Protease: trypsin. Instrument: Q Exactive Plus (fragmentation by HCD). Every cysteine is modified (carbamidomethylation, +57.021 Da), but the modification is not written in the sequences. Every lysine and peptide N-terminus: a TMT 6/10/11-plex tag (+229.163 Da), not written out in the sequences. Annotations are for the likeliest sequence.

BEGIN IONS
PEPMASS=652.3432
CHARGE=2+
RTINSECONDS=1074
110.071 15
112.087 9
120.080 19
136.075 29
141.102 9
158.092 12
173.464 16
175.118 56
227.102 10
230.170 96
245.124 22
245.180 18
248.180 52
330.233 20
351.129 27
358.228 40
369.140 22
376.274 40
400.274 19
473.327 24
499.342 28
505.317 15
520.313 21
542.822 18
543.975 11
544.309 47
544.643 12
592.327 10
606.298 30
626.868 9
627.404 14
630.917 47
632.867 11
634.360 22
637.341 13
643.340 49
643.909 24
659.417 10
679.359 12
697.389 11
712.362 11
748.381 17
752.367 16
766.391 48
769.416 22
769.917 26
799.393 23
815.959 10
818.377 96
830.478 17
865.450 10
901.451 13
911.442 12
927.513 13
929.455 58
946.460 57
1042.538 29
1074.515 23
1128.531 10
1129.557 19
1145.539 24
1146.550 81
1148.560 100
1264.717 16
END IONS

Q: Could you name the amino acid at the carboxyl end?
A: R (arginine).

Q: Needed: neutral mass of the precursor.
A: 1302.672 Da, the result of (m/z minus 1.00728) times 2.

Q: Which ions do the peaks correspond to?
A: y1 +R 175.118 | y6 712.362 | y7 +S 799.393 | y8 +F 946.460 | b1 +Q 358.228 | b3 +FS 592.327 | b4 +S 679.359 | b5 +S 766.391 | b6 +Y 929.455 | b7 +L 1042.538 | y1-NH3 158.092 | y2-NH3 245.124 | b5-H2O 748.381 | b6-H2O 911.442 | a1 330.233 | parent-H2O++ 643.340 | imm(R-NH3) 112.087 | imm(F) 120.080 | imm(Y) 136.075 | intact tag 230.170

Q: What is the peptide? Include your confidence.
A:
1) QFSSSYLSR 0.99